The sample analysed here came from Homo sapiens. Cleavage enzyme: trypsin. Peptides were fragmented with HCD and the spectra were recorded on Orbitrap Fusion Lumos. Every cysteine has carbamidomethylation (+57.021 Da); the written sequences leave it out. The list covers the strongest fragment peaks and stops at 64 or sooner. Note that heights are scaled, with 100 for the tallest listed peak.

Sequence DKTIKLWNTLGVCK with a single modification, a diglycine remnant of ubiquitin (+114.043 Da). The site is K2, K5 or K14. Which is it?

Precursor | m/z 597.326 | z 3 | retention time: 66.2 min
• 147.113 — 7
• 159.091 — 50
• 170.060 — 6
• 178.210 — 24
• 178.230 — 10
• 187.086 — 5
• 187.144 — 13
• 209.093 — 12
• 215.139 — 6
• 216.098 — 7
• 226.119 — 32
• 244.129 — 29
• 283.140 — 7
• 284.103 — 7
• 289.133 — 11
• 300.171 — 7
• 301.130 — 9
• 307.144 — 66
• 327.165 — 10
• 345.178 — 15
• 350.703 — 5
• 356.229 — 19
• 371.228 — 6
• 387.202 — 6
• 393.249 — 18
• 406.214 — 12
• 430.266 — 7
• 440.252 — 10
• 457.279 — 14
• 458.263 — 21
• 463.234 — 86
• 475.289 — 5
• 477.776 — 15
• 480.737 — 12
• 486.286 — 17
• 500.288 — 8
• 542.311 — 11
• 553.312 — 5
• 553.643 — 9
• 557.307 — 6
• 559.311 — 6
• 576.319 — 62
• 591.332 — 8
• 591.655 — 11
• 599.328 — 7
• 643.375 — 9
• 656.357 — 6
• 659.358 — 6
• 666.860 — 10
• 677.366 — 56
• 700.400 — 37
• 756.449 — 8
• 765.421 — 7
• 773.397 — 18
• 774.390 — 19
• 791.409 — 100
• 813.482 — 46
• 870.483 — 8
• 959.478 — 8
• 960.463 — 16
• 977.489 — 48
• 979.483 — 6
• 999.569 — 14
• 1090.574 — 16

The site that agrees with b2 at 244.129, b3 at 345.178 and b4 at 458.263 is K5 and not K2. Agreement with y2 at 307.144, y4 at 463.234 and y5 at 576.319 is found for K5 but not for K14. The answer is K5, corresponding to DKTIK(gg)LWNTLGVCK.

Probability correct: 0.99
Matched peaks: 147.113 = y1; 159.091 = imm(W); 187.144 = int. TI-CO; 215.139 = int. TI; 216.098 = int. NT; 226.119 = b2-H2O; 244.129 = b2; 289.133 = y2-H2O; 300.171 = int. LW; 301.130 = int. WN; 307.144 = y2; 327.165 = b3-H2O; 345.178 = b3; 350.703 = b5++; 356.229 = int. IK(gg); 371.228 = int. TLGV; 387.202 = y7-H2O++; 406.214 = y3; 430.266 = a4; 440.252 = b4-H2O; 457.279 = int. TIK(gg); 458.263 = b4; 463.234 = y4; 480.737 = y8-NH3++; 500.288 = b7++; 542.311 = int. K(gg)LW; 557.307 = b8++; 576.319 = y5; 591.655 = precursor-NH3+++; 656.357 = int. K(gg)LWN; 659.358 = y6-H2O; 666.860 = y10++; 677.366 = y6; 700.400 = b5; 773.397 = y7-H2O; 791.409 = y7; 813.482 = b6; 959.478 = y8-H2O; 960.463 = y8-NH3; 977.489 = y8; 999.569 = b7; 1090.574 = y9